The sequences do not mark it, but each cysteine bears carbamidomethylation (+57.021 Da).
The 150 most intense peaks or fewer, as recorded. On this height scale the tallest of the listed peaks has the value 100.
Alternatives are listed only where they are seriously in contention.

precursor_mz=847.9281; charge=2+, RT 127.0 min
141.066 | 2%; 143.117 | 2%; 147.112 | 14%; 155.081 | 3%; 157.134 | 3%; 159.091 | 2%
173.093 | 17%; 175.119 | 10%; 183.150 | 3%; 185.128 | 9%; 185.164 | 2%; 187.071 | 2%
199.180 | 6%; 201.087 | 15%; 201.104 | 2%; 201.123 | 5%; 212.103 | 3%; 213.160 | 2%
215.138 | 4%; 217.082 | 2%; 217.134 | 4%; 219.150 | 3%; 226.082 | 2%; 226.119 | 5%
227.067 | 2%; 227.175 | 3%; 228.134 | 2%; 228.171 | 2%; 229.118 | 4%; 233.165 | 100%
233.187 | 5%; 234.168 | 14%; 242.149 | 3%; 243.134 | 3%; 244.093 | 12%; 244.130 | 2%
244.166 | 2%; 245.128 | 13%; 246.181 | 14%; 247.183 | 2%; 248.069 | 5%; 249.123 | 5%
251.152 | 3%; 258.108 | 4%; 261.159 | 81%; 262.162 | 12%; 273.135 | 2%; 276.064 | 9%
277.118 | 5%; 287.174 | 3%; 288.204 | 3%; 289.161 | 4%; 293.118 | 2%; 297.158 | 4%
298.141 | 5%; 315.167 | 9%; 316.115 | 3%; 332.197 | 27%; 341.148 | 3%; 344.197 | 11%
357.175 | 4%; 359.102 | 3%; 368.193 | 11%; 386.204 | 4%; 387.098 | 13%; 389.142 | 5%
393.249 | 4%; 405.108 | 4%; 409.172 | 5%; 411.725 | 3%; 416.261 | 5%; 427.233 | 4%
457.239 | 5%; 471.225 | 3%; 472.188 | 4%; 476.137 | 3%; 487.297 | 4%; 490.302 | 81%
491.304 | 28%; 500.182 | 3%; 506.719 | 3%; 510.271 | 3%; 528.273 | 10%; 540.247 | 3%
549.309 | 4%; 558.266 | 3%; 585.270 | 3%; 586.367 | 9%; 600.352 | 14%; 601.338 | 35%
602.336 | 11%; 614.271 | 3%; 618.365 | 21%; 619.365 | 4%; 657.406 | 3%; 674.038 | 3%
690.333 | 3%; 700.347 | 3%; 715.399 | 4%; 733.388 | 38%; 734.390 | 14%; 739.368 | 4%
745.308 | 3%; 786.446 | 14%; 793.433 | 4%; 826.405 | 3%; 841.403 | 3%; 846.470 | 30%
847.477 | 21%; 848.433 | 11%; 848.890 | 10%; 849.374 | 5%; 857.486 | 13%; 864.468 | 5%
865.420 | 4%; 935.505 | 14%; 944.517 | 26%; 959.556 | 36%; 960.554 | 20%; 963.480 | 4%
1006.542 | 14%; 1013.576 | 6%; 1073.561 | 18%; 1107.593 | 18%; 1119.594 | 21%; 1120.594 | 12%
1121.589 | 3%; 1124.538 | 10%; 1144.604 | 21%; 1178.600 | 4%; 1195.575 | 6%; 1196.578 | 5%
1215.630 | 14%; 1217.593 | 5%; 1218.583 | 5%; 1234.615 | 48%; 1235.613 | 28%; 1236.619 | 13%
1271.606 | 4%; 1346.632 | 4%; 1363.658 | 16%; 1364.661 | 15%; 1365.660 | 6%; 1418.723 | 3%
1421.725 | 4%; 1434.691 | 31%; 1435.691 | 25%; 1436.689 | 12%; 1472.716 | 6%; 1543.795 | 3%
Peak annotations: 147.112 [y1] | 246.181 [y2] | 393.249 [y3] | 490.302 [y4] | 618.365 [y5] | 733.388 [y6] | 959.556 [y8] | 1119.594 [y9] | 1234.615 [y10] | 1363.658 [y11] | 1434.691 [y12] | 261.159 [b2] | 332.197 [b3] | 228.171 [y2-H2O] | 601.338 [y5-NH3] | 1217.593 [y10-NH3] | 1346.632 [y11-NH3] | 233.165 [a2] | 157.134 [internal LA-CO] | 173.093 [internal AE-CO] | 185.128 [internal LA] | 199.180 [internal LL-CO] | 201.087 [internal AE] | 201.123 [internal LD-CO] | 217.134 [internal PF-CO] | 226.119 [internal QP] | 227.175 [internal LL] | 229.118 [internal LD] | 244.093 [internal DQ] | 245.128 [internal PF] | 248.069 [internal N[Deamidated]C-CO] | 276.064 [internal N[Deamidated]C] | 316.115 [internal AEN[Deamidated]] | 341.148 [internal DQP] | 344.197 [internal PFV] | 357.175 [internal LDQ] | 387.098 [internal EN[Deamidated]C-H2O] | 405.108 [internal EN[Deamidated]C] | 234.168 [a2 M+1] | 247.183 [y2 M+1] | 262.162 [b2 M+1] | 491.304 [y4 M+1] | 602.336 [y5-NH3 M+1] | 619.365 [y5 M+1] | 734.390 [y6 M+1] | 960.554 [y8 M+1] | 1120.594 [y9 M+1] | 1121.589 [y9 M+2] | 1235.613 [y10 M+1] | 1236.619 [y10 M+2] | 1364.661 [y11 M+1] | 1365.660 [y11 M+2] | 1435.691 [y12 M+1] | 1436.689 [y12 M+2]
Match: FLAEN[Deamidated]CLLDQPFVK
Posterior probability: 99%
Also possible: -
PTMs: deamidation on N5
Calculated monoisotopic mass: 1693.8385 Da
Mass error: +1.8 ppm
Cleavages seen: 11 of 13
Observed mass: 1693.842 Da

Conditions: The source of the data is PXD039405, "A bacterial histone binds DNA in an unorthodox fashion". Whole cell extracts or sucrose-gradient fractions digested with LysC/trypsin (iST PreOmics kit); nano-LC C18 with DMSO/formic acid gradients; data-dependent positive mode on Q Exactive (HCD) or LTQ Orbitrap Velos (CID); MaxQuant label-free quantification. Sample conditions: organism: Bdellovibrio bacteriovorus; material: cells; extract: whole cell extract; method: Q Exactive, HCD, 120 min gradient. Proteins were proteolysed with trypsin. Method used for fragmentation: HCD.